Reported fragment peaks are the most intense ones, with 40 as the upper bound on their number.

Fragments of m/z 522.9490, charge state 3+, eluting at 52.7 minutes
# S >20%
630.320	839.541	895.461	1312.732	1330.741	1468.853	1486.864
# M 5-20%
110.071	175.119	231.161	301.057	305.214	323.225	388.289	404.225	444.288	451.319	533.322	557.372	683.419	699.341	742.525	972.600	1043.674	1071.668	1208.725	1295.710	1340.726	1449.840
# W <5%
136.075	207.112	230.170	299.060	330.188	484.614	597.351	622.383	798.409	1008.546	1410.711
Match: [TMTpro]-RIPVS[Phospho]PEQTR (very strong, 99%)
Modified residues: a TMTpro tag on the N-terminus and phosphorylation on S5
Formula: C58[13C]7H113N18[15N]2O22P
Calculated monoisotopic mass: 1565.8251 Da
Protein: Actin-related protein 8 (Actr8, Q8R2S9)
Species: Mus musculus
Residues the ladder does not order: I2-S5, P6-E7, Q8-T9
Marked peaks:
175.119,y(1)
231.161,b(1)²⁺
305.214,cleaved tag
404.225,y(3)
533.322,b(7)-H3PO4²⁺
557.372,b(2)-NH3
597.351,b(8)-H3PO4²⁺
630.320,y(5)
699.341,y(6)-H3PO4
798.409,y(7)-H3PO4
839.541,b(5)-H3PO4
895.461,y(8)-H3PO4
1008.546,y(9)-H3PO4

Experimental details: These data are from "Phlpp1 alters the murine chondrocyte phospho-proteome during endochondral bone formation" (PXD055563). Sample species: Mus musculus. Experimental condition: material: chondrocytes; extract: phosphopeptide enriched (Fe-NTA); fraction: 08. Cleaved with trypsin. The instrument used was Orbitrap Fusion Lumos.